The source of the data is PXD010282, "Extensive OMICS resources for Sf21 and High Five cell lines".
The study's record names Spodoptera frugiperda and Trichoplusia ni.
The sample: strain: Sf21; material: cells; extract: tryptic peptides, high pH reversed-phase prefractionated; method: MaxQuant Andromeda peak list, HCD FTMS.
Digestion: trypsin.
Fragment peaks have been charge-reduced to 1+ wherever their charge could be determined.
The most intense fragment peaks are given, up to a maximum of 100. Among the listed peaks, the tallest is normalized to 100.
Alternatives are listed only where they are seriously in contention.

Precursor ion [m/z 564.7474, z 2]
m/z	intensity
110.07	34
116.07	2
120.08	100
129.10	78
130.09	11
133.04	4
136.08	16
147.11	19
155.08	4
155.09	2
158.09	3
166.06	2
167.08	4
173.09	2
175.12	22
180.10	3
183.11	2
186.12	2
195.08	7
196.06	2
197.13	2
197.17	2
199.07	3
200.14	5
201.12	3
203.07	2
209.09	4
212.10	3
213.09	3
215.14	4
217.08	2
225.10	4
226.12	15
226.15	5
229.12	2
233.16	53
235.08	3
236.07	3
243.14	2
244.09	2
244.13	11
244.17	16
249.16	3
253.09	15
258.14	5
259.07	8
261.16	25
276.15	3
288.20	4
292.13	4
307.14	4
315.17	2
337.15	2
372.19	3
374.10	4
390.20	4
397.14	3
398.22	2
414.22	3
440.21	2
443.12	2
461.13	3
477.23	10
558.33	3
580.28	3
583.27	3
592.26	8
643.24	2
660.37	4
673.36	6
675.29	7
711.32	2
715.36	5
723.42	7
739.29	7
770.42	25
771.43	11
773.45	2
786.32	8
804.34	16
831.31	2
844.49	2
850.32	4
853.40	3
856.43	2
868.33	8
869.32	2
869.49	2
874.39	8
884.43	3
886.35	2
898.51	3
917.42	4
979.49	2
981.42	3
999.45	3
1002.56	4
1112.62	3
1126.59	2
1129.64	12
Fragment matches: {"Imm-F": 120.08, "y_1-H2O": 129.10, "y_1-NH3": 130.09, "y_1": 147.11, "a_2": 233.16, "y_2-NH3": 244.13, "b_2": 261.16, "b_3-H2O": 372.19, "b_3": 390.20, "y_4": 477.23, "y_5": 592.26, "y_6-CH4SO": 675.29, "b_6": 739.29, "y_7-CH4SO": 804.34, "b_7-H2O": 850.32, "b_7": 868.33, "y_8-CH4SO": 917.42, "y_8": 981.42}
Candidate sequences:
1. FLEM[Oxidation]DSENK (prob. 99%)
Modifications: oxidation on M4; Elemental formula: C47H73N11O19S; Cleavages seen: 8 of 8